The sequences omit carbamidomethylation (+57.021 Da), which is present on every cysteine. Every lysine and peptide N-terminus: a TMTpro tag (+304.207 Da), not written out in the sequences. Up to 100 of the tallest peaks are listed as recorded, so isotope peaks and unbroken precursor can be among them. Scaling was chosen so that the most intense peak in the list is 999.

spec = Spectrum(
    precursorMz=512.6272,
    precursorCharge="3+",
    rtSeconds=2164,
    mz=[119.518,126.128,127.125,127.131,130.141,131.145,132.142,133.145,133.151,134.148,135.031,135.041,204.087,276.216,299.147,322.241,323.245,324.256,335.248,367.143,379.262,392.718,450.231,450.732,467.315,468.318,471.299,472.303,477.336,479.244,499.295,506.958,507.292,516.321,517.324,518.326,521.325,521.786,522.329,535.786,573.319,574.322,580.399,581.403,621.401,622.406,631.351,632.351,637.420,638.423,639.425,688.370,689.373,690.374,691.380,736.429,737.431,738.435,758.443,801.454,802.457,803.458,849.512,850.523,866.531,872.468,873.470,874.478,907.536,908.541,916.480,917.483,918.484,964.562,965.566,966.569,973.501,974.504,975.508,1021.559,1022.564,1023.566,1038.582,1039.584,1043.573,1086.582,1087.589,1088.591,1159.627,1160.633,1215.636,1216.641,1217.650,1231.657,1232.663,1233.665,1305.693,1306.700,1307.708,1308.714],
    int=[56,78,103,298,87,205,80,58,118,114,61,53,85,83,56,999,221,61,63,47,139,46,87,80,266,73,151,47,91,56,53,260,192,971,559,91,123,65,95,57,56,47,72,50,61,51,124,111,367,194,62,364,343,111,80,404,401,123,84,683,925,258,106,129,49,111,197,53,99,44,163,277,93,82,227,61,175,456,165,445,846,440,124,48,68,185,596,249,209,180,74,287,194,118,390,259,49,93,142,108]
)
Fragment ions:
* 1021.559 = z6
* 499.295 = b2 +GH
* 479.244 = b6^2+
* 379.262 = c1 +G
* 516.321 = c2 +H
* 917.483 = c5 +CQL
* 974.504 = c6 +G
* 1022.564 = z6+H
* 1159.627 = z7+H
* 973.501 = c6-H
* 471.299 = a2
* 506.958 = prec-NH3^3+
* 126.128 = reporter
* 127.125 = reporter
* 127.131 = reporter
* 130.141 = reporter
* 131.145 = reporter
* 132.142 = reporter
* 133.145 = reporter
* 133.151 = reporter
* 134.148 = reporter
* 472.303 = a2 iso1
* 507.292 = prec-NH3^3+ iso1
* 517.324 = c2 iso1
* 518.326 = c2 iso2
* 918.484 = c5 iso1
* 975.508 = c6 iso1
* 1023.566 = z6+H iso1
* 1160.633 = z7+H iso1
Hits:
1) GHCQLGQK (low)
Measured neutral mass: 1534.860 Da

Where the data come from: Sample organism: Homo sapiens. Sample details: material: aortic valve leaflet; extract: guanidine HCl extract, glycopeptide enriched (HILIC-Z); multiplexed groups: control valve, noncalcified and calcified regions of diseased valve, pooled reference. The peptides come from proteins digested with trypsin. Instrument and fragmentation method: Orbitrap Ascend, EThcD.